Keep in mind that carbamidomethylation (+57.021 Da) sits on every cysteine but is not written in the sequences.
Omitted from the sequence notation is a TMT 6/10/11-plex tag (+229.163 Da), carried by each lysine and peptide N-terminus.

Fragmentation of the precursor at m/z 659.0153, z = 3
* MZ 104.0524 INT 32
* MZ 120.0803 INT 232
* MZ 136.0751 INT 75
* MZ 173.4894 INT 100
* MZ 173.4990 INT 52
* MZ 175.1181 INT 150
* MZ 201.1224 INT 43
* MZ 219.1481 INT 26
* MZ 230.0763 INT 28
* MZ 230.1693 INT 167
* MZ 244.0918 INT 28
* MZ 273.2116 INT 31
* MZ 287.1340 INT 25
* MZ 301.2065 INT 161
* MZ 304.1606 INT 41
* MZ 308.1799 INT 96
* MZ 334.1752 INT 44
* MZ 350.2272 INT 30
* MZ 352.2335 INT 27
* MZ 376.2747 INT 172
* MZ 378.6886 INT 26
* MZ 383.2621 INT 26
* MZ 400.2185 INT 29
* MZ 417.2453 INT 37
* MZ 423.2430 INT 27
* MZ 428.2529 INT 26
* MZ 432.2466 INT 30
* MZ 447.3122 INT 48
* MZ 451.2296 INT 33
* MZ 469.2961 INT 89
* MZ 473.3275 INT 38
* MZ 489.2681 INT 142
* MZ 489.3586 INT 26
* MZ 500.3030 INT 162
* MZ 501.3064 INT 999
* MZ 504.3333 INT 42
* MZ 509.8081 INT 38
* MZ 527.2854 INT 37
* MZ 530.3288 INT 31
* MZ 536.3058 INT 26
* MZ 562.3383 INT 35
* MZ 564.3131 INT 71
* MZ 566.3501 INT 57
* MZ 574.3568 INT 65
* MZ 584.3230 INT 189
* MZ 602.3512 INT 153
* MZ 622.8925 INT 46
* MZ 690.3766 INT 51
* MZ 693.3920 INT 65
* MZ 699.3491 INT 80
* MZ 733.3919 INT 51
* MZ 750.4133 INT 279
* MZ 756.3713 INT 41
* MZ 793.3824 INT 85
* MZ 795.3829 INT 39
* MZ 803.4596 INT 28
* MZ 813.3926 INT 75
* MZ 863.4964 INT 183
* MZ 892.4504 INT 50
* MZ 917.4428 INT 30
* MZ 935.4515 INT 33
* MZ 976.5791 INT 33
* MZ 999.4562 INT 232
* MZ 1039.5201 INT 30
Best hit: APADDGGADILGYILER (0.99)
Mods: only the fixed ones
Formula: C84[13C]4H140N21[15N]O29
Calculated mass: 1974.0261 Da
Explained intensity: 41%
Backbone bonds with an ion: 14 of 16
Neutral mass: 1974.024 Da
Fragment assignments: 136.0751 (immonium Y) | 175.1181 (y1) | 230.0763 (internal DGG) | 230.1693 (intact tag) | 244.0918 (internal GAD) | 273.2116 (a1) | 287.1340 (y2-NH3) | 301.2065 (b1) | 304.1606 (y2) | 334.1752 (internal LGY) | 400.2185 (y3-NH3) | 417.2453 (y3) | 423.2430 (y7-H2O++) | 469.2961 (b3) | 530.3288 (y4) | 584.3230 (b4) | 693.3920 (y5) | 699.3491 (b5) | 733.3919 (y6-NH3) | 750.4133 (y6) | 756.3713 (b6) | 795.3829 (b7-H2O) | 813.3926 (b7) | 863.4964 (y7) | 976.5791 (y8) | 999.4562 (b9)

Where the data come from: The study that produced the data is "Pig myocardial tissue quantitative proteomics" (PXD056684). The analysed material came from Sus scrofa domesticus. Experimental condition: strain: Large White; material: myocardial tissue. Digestion enzyme: trypsin. These are HCD spectra acquired on Orbitrap Fusion.